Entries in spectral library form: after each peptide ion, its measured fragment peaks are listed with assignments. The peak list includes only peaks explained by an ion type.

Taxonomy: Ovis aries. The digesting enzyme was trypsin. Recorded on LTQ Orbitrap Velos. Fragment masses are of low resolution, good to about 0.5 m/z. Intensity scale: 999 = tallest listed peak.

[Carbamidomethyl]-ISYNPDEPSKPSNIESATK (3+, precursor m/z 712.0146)
258.18 / 530 = b2
403.20 / 128 = b3-H2O
406.22 / 116 = y4
517.40 / 109 = y5-H2O or b4-H2O
535.34 / 489 = y5 or b4
581.34 / 120 = y11++
648.51 / 130 = y6
685.61 / 245 = y13-H2O++
747.42 / 113 = b6
800.62 / 999 = y15++ or b14++
857.46 / 206 = y16++
938.98 / 686 = y17++
946.52 / 558 = y9
947.58 / 150 = y9 13C
982.83 / 887 = y18++
1258.71 / 236 = y12
Match confidence: very likely